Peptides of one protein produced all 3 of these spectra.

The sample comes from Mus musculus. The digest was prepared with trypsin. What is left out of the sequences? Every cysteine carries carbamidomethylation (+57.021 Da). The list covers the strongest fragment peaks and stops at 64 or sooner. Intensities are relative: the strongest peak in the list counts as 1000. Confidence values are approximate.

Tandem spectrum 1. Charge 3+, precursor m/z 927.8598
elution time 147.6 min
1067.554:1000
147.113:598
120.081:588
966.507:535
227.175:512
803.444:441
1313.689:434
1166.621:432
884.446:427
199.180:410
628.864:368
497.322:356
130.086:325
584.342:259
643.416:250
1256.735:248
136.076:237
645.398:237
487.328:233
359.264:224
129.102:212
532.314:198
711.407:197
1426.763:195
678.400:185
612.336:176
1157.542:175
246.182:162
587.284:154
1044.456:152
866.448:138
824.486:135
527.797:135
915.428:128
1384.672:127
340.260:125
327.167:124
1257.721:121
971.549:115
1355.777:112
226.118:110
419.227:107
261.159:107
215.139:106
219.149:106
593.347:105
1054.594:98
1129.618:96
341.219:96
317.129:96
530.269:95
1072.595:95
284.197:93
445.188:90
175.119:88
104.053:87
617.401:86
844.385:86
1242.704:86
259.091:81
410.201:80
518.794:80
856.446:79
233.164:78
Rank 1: LILTGFPQTTLAVLFVTYCGVQLVK (confidence 0.99)
Peak assignments: 120.081 is F immonium | 129.102 is y1-H2O | 130.086 is y1-NH3 | 136.076 is Y immonium | 147.113 is y1 | 199.180 is a2 | 215.139 is internal LT | 226.118 is internal PQ | 227.175 is b2 | 233.164 is internal LF-CO | 246.182 is y2 | 261.159 is internal LF | 284.197 is internal LAV | 317.129 is internal CGV | 327.167 is internal PQT | 340.260 is b3 | 341.219 is internal VQL | 359.264 is y3 | 419.227 is internal LTGF | 445.188 is internal CGVQ | 487.328 is y4 | 612.336 is internal PQTTLA | 617.401 is a6 | 643.416 is y6 | 645.398 is b6 | 803.444 is y7 | 966.507 is y8 | 971.549 is b9 | 1054.594 is b10-H2O | 1067.554 is y9 | 1072.595 is b10 | 1166.621 is y10 | 1256.735 is b12 | 1313.689 is y11 | 1355.777 is b13 | 1426.763 is y12

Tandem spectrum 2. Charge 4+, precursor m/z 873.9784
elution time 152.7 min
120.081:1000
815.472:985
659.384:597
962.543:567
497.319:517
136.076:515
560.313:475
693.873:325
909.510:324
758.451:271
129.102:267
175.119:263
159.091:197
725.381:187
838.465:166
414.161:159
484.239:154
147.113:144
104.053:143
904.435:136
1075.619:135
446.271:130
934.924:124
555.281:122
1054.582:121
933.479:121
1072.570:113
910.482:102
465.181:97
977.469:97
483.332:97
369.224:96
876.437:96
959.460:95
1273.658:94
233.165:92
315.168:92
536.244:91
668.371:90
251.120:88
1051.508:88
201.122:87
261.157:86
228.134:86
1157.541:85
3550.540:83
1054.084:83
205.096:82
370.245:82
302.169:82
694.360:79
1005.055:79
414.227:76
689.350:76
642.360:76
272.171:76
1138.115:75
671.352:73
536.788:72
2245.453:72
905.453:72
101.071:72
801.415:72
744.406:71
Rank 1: LPDSALAGLAYSNLVYDWVKAAVLFGVVNTVAR (confidence 0.98)
Peak assignments: 120.081 is F immonium | 136.076 is Y immonium | 159.091 is W immonium | 175.119 is y1 | 201.122 is internal TV | 205.096 is internal FG | 228.134 is internal NL | 233.165 is internal LF-CO | 261.157 is internal LF | 315.168 is internal SNL | 370.245 is internal VKAA | 446.271 is y4 | 484.239 is b5 | 555.281 is internal PDSALA | 560.313 is y5 | 642.360 is y6-NH3 | 659.384 is y6 | 725.381 is b8 | 758.451 is y7 | 815.472 is y8 | 838.465 is b9 | 909.510 is b10 | 962.543 is y9 | 1054.084 is y19++ | 1054.582 is y19++ isotope | 1072.570 is b11 | 1075.619 is y10

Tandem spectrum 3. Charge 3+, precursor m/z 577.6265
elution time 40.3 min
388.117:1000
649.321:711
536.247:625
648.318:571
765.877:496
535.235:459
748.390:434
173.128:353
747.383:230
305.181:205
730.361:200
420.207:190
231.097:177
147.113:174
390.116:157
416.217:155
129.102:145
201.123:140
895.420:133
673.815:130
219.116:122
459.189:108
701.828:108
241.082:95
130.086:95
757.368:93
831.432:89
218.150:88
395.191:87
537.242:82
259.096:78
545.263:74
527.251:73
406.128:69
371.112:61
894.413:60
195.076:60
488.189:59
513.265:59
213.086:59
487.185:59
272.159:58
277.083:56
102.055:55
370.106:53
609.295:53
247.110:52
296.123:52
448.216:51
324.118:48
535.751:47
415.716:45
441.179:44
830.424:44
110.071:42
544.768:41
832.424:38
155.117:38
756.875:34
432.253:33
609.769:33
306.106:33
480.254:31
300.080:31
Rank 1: SLALEEEQRQDREK (confidence 0.99)
Peak assignments: 102.055 is E immonium | 129.102 is y1-H2O | 130.086 is y1-NH3 | 147.113 is y1 | 173.128 is a2 | 201.123 is b2 | 272.159 is b3 | 416.217 is y6++ | 432.253 is y3 | 480.254 is y7++ | 544.768 is y8++ | 609.295 is y9++ | 673.815 is y10++ | 730.361 is y11++ | 756.875 is y12-H2O++ | 757.368 is y12-NH3++ | 765.877 is y12++ | 831.432 is y6
Another precursor seems to contribute: EEM(ox)VLDDSAK [z=2] - 218.150 is y2 | 305.181 is y3 | 406.128 is b3 | 420.207 is y4 | 535.235 is y5 | 648.318 is y6 | 747.383 is y7

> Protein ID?
Protein-cysteine N-palmitoyltransferase HHAT-like protein (Hhatl, Q9D1G3).

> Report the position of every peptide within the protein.
LPDSALAGLAYSNLVYDWVKAAVLFGVVNTVAR (282-314), LILTGFPQTTLAVLFVTYCGVQLVK (459-483), SLALEEEQRQDREK (488-501).

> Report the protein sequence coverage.
Out of 503 residues, 72; that is 14%.